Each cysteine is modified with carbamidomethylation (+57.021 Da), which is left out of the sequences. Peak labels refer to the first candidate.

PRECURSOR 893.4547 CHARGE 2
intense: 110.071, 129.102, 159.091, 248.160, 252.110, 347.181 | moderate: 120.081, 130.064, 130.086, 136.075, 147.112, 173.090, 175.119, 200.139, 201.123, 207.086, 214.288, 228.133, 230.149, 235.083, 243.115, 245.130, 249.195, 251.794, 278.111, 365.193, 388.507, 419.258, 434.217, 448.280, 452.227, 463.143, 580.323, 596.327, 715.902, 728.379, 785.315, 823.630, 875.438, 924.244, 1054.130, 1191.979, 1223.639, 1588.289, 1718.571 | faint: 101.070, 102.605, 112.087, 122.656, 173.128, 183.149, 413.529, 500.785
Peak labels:
* 110.071 = imm(H)
* 120.081 = imm(F)
* 129.102 = y1-18
* 130.086 = y1-17
* 136.075 = imm(Y)
* 147.112 = y1
* 159.091 = imm(W)
* 173.128 = int(LS-28)
* 200.139 = int(NL-28)
* 201.123 = int(LS)
* 228.133 = int(NL)
* 230.149 = y2-18
* 235.083 = b2-17
* 248.160 = y2
* 252.110 = b2
* 347.181 = b3-18
* 365.193 = b3
* 434.217 = b4-18
* 448.280 = y4
* 452.227 = b4
* 728.379 = b6
* 875.438 = b7
Top hit: HNLSYLFYNWSITK
ID confidence: 0.99
Mass error: +3.5 ppm
Backbone bonds with an ion: 8 of 13
Observed mass: 1784.895 Da

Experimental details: Sample details: run type: standard. Fragmentation method: HCD. No biological sample was used; the peptides were synthesised.